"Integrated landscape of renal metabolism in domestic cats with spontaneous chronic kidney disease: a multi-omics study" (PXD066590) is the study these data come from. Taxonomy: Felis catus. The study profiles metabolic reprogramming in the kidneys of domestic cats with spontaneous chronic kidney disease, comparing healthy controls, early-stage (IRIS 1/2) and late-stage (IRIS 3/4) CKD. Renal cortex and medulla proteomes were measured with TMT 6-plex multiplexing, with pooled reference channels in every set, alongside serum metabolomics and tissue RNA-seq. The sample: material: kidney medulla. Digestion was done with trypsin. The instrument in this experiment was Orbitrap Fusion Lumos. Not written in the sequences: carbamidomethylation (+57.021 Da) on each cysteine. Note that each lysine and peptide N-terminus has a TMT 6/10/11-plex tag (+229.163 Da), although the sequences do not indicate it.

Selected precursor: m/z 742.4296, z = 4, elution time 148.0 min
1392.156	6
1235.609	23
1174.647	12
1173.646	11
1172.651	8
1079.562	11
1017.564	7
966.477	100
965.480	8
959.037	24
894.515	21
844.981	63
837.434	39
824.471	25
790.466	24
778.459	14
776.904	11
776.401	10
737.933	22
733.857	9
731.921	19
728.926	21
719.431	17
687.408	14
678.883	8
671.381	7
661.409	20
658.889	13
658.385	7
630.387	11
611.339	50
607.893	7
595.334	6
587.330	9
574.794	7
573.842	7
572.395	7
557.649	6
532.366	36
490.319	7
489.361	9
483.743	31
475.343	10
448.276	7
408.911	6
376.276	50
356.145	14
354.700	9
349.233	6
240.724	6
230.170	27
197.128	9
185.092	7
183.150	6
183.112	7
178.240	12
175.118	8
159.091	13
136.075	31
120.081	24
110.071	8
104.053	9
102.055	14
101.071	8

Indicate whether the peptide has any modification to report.
No, none to report.

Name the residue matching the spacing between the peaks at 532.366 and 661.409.
The observed gap, 129.043, agrees with the residue mass of glutamate (E), 129.043.

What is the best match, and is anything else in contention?
GQVLPAHTLLNTVDVELIYEGVK
Match probability: 99%

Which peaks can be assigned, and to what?
376.276 (y1 +K), 475.343 (y2 +V), 532.366 (y3 +G), 661.409 (y4 +E), 824.471 (y5 +Y), 573.842 (b9++), 630.387 (b10++ +L), 687.408 (b11++ +N), 737.933 (b12++ +T), 844.981 (b14++ +VD), 894.515 (b15++ +V), 959.037 (b16++ +E), 778.459 (b6-NH3), 728.926 (b12-H2O++), 101.071 (imm(Q)), 102.055 (imm(E)), 110.071 (imm(H)), 136.075 (imm(Y)), 230.170 (tag ion)

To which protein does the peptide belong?
Acetyl-CoA carboxylase 1 (ACACA, A0ABI8ACI9), residues 697 to 719.

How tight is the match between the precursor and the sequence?
Expected m/z 742.4296; deviation 0.0 ppm.

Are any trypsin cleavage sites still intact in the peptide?
It has none.